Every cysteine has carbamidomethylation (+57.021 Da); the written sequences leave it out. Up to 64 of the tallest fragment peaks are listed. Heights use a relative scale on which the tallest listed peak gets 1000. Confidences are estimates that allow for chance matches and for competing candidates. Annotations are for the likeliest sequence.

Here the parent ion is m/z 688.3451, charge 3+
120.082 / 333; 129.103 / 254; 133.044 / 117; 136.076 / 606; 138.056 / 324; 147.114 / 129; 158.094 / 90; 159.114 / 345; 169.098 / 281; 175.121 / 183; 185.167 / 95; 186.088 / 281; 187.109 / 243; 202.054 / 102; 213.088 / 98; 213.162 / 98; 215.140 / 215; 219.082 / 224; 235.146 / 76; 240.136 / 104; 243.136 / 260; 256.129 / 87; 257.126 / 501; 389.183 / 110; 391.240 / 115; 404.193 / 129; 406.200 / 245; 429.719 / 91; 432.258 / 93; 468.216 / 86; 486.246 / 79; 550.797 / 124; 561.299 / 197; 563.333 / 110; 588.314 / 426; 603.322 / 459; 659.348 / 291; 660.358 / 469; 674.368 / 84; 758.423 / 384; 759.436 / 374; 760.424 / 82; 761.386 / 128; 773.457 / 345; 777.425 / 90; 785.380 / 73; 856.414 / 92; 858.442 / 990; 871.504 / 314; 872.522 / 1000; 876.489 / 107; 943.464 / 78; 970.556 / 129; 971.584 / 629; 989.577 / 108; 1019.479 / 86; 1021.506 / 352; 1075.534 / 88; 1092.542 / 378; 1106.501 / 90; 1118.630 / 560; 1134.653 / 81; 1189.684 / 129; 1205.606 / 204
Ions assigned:
y1 +K	147.11
y3 +ML	391.24
y5 +PD	603.32
y7 +SA	761.39
y8 +P	858.44
y8++	429.72
y9 +Y	1021.51
y10 +A	1092.54
y11 +I	1205.61
b2 +VS	187.11
b9++	486.25
y1-H2O	129.10
y10-NH3	1075.53
b2-H2O	169.10
b3-H2O	240.14
a2	159.11
internal-PSA	256.13
imm(F)	120.08
imm(C(cam))	133.04
imm(Y)	136.08
First choice: VSACGVFHIAYPSAPDMLK
Confidence: 99%
Alternatives: none
Modifications: only the fixed ones; Chemical formula: C93H143N23O26S2; Monoisotopic mass: 2062.0016 Da; Mass error: +5.7 ppm; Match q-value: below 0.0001; Stretches of unproven order: V1-S2, A3-H8, S13-A14, P15-D16, M17-L18

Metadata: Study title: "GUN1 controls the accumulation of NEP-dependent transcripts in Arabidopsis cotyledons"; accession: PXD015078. Sample species: Arabidopsis thaliana. Experimental condition: strain: Col-0; genotype: wild type; material: seedlings (cotyledons); treatment: lincomycin; time: 6 days after sowing; extract: soluble protein fraction. Protein digestion was performed with trypsin. Mass spectrometer: Q Exactive.